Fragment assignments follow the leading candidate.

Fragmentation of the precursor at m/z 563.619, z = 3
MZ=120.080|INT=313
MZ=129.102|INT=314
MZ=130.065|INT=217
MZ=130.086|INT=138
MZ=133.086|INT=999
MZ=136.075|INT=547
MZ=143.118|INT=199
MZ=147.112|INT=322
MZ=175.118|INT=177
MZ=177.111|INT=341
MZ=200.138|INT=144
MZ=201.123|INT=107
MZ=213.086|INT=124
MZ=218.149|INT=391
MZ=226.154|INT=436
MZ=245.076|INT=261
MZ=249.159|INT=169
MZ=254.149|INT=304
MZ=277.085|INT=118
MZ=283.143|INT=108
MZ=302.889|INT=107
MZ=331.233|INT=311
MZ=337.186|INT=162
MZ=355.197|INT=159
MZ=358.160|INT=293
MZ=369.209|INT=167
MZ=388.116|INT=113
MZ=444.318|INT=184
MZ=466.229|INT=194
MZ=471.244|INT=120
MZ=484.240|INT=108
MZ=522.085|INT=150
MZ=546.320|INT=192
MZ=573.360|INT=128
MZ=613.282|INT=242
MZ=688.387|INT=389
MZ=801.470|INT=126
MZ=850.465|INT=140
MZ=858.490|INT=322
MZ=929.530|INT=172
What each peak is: y(1)-H2O = 129.102 | y(1)-NH3 = 130.086 | y(1) = 147.112 | y(2)-H2O = 200.138 | y(2)-NH3 = 201.123 | y(2) = 218.149 | a(2) = 226.154 | int(DE) = 245.076 | b(2) = 254.149 | int(EM(+15.99)) = 277.085 | y(3) = 331.233 | b(3)-H2O = 337.186 | b(3) = 355.197 | int(LDE) = 358.160 | y(4) = 444.318 | b(4)-H2O = 466.229 | int(LDEI) = 471.244 | b(4) = 484.240 | y(5) = 573.360 | b(5) = 613.282 | y(6) = 688.387 | y(7) = 801.470 | y(8) = 858.490 | y(9) = 929.530
ID: (+26.02)-NLTEEM(+15.99)AGLDEIIAK
Estimated probability: 0.90
Share of listed intensity explained: 57%
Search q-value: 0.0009
Residues the ladder does not order: N1-L2

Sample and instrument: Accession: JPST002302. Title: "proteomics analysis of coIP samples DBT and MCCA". Source species: Mus musculus. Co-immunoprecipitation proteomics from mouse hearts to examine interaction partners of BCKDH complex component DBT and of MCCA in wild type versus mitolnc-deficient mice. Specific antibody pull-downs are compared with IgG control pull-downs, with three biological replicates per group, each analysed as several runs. Sample details: treatment: anti-MCCA antibody pull-down. Protein digestion was performed with trypsin. Acquisition details: instrument Q Exactive, fragmentation HCD.